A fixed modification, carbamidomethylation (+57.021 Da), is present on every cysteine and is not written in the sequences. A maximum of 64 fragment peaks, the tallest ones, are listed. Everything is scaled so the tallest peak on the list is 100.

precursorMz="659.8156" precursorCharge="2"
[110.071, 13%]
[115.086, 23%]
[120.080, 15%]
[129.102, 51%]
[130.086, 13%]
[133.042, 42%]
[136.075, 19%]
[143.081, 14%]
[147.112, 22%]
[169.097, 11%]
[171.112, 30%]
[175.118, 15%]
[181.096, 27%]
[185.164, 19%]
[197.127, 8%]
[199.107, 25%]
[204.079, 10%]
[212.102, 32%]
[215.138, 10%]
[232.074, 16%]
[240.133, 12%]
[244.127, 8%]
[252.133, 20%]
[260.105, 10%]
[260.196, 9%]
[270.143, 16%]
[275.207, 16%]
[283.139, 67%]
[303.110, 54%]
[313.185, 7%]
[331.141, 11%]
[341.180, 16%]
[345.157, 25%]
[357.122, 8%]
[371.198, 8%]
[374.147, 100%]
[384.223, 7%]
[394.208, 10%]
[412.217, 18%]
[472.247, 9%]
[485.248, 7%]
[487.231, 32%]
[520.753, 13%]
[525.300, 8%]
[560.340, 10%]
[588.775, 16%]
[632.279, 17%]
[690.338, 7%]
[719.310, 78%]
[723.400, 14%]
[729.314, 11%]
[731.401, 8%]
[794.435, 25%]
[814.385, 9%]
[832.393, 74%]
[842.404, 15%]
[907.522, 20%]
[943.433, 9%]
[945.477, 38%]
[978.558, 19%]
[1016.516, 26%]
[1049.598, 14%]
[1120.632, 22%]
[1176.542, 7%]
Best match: [+43.0058]-VCALLSCTSHK
Estimated confidence: firm
Chemical formula: C53H91N17O18S2
Theoretical neutral mass: 1317.6169 Da
Error: -0.2 ppm
Bonds covered: 9 of 10
From protein: Aldo-keto reductase family 1 member B1 (AKR1B1, P15121)
Observed mass: 1317.617 Da
Fragment ions:
  147.11 y1
  371.20 y3
  472.25 y4
  632.28 y5
  719.31 y6
  832.39 y7
  945.48 y8
  1016.52 y9
  1176.54 y10
  588.78 y10++
  143.08 b1
  303.11 b2
  374.15 b3
  487.23 b4
  129.10 y1-H2O
  130.09 y1-NH3
  814.39 y7-H2O
  115.09 a1
  204.08 internal CA-CO
  232.07 internal CA
  345.16 internal CAL
  110.07 immonium H
  133.04 immonium C(cam)

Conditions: Organism: Homo sapiens. Sample conditions: material: glioblastoma cell line cells. For these spectra the fragmentation method was HCD.